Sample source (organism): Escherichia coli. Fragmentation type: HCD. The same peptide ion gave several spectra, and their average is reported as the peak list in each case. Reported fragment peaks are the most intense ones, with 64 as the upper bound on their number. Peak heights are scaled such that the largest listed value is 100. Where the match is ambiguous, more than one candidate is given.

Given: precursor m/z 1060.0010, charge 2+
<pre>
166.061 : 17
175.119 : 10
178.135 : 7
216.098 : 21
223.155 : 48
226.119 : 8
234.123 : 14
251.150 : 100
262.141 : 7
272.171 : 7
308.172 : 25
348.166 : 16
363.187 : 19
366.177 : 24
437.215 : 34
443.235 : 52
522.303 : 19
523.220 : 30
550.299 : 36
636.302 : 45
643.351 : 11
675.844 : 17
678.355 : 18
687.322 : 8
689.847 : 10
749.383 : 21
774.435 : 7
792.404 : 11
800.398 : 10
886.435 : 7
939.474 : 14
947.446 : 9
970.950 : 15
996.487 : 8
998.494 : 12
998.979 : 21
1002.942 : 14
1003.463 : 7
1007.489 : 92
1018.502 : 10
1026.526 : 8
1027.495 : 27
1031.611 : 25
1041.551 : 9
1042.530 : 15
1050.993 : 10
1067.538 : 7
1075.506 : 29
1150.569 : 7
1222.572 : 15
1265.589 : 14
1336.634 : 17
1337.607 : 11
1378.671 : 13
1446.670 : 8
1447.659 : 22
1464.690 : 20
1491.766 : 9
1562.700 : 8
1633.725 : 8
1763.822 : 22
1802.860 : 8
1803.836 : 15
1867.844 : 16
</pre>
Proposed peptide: HLDAIQNFGAM[+57.0215]DILC[+57.0215]TDK
Chance of being right: 0.75
Next best: HLDAIQNFGAMD[+57.0215]ILC[+57.0215]TDK (0.20)
Taxon: Escherichia coli
Peak identities for the first candidate:
251.150,b2
223.155,a2
636.302,y5
550.299,b5
437.215,b4
523.220,y4
366.177,b3
749.383,y6
363.187,y3
522.303,a5
678.355,b6
348.166,b3-H2O
939.474,b8
792.404,b7
1050.993,precursor-H2O 2+
996.487,b9
1067.538,b10
262.141,y2